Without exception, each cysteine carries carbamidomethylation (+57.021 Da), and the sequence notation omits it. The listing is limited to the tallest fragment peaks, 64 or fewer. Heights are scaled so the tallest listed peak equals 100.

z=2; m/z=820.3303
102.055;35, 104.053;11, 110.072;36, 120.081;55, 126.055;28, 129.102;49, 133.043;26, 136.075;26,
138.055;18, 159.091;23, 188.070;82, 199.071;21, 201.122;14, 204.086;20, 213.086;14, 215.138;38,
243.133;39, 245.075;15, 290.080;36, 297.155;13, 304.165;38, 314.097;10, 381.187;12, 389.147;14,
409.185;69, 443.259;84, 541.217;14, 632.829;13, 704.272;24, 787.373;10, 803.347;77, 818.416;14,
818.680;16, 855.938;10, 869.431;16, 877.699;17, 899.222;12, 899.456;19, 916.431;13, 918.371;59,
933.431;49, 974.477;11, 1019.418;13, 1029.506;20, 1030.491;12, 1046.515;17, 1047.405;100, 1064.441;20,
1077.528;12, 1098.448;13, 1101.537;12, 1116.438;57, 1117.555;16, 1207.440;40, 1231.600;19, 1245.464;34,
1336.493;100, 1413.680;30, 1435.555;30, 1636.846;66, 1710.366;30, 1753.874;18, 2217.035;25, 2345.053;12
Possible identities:
1. TAAHCYVDECEVW - 99%
Modified residues: only the fixed ones | Monoisotopic mass: 1638.6443 Da | Precursor error: +1.1 ppm | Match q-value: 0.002 | Source protein: Kallikrein 1-related peptidase b16 (Klk1b16, P04071) | Residues: 62-74 | Order taken from the database: T1-H4
Ion assignments:
1336.493 → b11
1047.405 → b9
803.347 → b7
918.371 → b8
1207.440 → b10
304.165 → y2
110.072 → imm(H)
102.055 → imm(E)
1435.555 → b12
133.043 → imm(C(cam))
136.075 → imm(Y)
704.272 → b6
159.091 → imm(W)
541.217 → b5
389.147 → internal-CEV
1019.418 → a9
381.187 → b4

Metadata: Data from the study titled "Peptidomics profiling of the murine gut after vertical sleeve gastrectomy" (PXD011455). The specimen is from Mus musculus. Experimental condition: extract: 80% acetonitrile supernatant, HLB solid phase extraction, reduced and alkylated peptides. The spectra come from peptides that were not subjected to protease digestion. Instrument for these spectra: Q Exactive.